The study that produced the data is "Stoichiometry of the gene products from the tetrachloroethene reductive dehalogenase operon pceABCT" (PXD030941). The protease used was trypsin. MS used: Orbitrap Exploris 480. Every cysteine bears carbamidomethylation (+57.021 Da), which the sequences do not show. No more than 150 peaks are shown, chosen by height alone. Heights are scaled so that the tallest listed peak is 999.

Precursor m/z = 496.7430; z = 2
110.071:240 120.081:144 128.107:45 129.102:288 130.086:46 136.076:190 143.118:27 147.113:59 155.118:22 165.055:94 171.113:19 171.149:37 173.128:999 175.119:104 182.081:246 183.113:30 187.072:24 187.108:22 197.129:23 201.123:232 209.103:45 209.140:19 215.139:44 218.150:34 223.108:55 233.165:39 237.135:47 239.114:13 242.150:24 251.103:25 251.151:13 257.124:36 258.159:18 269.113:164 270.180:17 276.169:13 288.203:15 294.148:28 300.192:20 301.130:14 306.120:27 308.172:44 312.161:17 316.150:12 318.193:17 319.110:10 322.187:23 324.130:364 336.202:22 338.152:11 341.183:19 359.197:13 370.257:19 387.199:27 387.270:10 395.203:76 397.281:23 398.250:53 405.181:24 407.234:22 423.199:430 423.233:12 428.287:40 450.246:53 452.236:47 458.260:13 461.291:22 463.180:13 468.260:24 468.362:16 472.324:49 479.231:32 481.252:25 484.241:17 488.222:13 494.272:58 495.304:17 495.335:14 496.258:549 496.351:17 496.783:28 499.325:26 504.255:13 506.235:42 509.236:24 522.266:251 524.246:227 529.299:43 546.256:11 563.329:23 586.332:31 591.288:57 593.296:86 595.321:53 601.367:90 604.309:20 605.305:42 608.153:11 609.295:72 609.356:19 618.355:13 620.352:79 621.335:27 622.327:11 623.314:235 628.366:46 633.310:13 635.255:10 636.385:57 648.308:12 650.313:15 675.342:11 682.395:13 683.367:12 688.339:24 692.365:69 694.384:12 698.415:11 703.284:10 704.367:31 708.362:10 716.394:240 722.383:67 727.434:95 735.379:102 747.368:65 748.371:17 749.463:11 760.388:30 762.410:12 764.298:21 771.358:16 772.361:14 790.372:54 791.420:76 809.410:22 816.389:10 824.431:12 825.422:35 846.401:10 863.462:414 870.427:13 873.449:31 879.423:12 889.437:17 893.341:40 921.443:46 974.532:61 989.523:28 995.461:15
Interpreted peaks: 175.119 y1 +R, 322.187 y2 +F, 450.246 y3 +Q, 563.329 y4 +I, 620.352 y5 +G, 735.379 y6 +D, 921.443 y8 +GE, 120.081 Imm-F
Rank 1: AGEDGIQFR
Estimated confidence: 90%
Mods: none
Chemical formula: C42H65N13O15
Theoretical neutral mass: 991.4723 Da
Precursor error: -0.9 ppm
Bonds covered: 7 of 8
Neutral mass: 991.471 Da